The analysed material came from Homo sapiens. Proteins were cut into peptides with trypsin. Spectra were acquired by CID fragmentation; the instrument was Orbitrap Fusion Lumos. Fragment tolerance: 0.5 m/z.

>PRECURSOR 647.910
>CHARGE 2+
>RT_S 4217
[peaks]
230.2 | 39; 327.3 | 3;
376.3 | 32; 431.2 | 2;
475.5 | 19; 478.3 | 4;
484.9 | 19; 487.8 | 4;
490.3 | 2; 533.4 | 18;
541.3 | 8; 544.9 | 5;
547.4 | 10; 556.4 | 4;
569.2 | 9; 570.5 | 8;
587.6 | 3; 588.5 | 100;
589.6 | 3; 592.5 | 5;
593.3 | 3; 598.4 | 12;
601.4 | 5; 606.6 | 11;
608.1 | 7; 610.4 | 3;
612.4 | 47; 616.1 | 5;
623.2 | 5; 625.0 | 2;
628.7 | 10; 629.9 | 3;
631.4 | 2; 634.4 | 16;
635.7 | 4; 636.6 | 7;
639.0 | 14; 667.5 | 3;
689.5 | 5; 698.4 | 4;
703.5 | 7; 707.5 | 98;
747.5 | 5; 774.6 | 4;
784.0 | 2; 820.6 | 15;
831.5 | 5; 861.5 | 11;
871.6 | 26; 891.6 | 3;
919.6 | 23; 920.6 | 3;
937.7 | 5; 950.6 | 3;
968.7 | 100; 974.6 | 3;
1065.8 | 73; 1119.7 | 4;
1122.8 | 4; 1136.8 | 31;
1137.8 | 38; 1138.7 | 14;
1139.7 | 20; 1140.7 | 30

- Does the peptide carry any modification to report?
  Yep: a TMT 6/10/11-plex tag on the N-terminus and a TMT 6/10/11-plex tag on K8.

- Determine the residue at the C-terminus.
  The residue is lysine (K).

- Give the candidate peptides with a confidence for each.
  (+229.16)-PPPADIVK(+229.16) (firm, 99%)

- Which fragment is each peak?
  [(376.3, "y1 +K(+229.16)"), (475.5, "y2 +V"), (588.5, "y3 +I"), (703.5, "y4 +D"), (774.6, "y5 +A"), (871.6, "y6 +P"), (968.7, "y7 +P"), (484.9, "y7 2+"), (327.3, "b1 +(+229.16)-P"), (592.5, "b4 +PPA"), (707.5, "b5 +D"), (820.6, "b6 +I"), (919.6, "b7 +V"), (570.5, "y3-H2O"), (950.6, "y7-H2O"), (689.5, "b5-H2O"), (891.6, "a7"), (639.0, "parent-H2O 2+"), (589.6, "y3 isotope"), (593.3, "b4 isotope"), (920.6, "b7 isotope")]